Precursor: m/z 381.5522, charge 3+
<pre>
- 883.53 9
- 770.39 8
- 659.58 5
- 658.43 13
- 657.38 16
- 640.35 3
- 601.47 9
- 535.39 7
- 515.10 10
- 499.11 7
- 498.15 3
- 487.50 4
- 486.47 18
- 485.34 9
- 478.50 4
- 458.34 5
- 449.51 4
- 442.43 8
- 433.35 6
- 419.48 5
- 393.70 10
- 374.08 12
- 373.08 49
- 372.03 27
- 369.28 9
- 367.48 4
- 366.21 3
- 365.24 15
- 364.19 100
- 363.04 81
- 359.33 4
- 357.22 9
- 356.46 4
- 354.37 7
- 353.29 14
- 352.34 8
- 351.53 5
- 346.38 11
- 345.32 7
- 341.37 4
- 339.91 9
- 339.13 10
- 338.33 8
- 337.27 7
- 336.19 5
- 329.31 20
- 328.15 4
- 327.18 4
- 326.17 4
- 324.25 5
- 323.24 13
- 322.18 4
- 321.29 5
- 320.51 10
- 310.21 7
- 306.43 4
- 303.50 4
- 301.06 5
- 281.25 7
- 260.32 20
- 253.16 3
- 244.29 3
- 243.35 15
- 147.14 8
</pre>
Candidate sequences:
1. GGLEQGDIIIK (confident)
Calculated mass: 1141.6343 Da
Matched intensity: 22%
Cleavages seen: 9 of 10
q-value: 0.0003
Measured neutral mass: 1141.635 Da
Residues whose order the peaks leave open: none
Annotation: y1 at 147.14 | y2 at 260.32 | y4 at 486.47 | y5 at 601.47 | y7++ at 393.70 | y8++ at 458.34 | y9++ at 515.10 | b4 at 357.22 | b5 at 485.34 | b5++ at 243.35 | b7 at 657.38 | b8 at 770.39 | b9 at 883.53 | b9++ at 442.43 | y4 isotope at 487.50

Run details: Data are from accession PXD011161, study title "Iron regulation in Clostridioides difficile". This one is from Clostridioides difficile 050-P50-2011. The sample: material: cells (cytoplasmic proteome); genotype: wild type; treatment: high iron; dose: 15 µM iron; time: exponential growth phase; medium: Clostridium difficile minimal medium (CDMM). Proteins were cut into peptides with trypsin. Acquisition details: instrument LTQ Orbitrap Elite, fragmentation CID. Fragments were measured at unit resolution, so match them within 0.5 m/z.